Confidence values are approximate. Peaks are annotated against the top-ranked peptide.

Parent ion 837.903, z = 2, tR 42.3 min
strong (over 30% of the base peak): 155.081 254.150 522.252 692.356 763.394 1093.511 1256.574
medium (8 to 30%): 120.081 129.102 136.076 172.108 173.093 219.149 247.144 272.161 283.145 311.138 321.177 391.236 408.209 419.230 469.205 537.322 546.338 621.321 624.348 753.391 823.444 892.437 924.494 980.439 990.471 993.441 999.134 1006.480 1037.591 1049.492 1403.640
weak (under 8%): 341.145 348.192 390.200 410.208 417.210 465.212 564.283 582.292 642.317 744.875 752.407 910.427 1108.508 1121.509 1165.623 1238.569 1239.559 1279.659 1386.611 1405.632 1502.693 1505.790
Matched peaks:
y3 +SSK	321.18
y4 +S	408.21
y5 +N	522.25
y6 +V	621.32
y7 +A	692.36
y8 +A	763.39
y9 +E	892.44
y10 +N	1006.48
y11 +S	1093.51
y12 +Y	1256.57
y13 +F	1403.64
b2 +AT	173.09
b3 +V	272.16
b4 +F	419.23
b5 +Y	582.29
y1-18	129.10
y4-18	390.20
y12-18	1238.57
y12-17	1239.56
y13-17	1386.61
b2-18	155.08
b3-18	254.15
b5-18	564.28
a4	391.24
internal VF-28	219.15
internal VF	247.14
internal FY-28	283.15
internal FY	311.14
internal TVF	348.19
internal VFY	410.21
imm F	120.08
imm Y	136.08
ID: ATVFYSNEAAVNSSSK, near certain
PTMs: none
Molecular formula: C72H111N19O27
Matched intensity: 76%
Bonds covered: 12 of 15
Taxon: Mus musculus
Order not fixed by the main ion series: A1-T2, S14-K16

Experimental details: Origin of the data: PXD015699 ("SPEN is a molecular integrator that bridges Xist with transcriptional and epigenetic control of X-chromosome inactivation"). The biological material was derived from Mus musculus. Sample details: material: nuclear extract; extract: GFP-trap immunoprecipitate. Digestion: trypsin. Fragmentation: HCD; instrument: Q Exactive HF-X.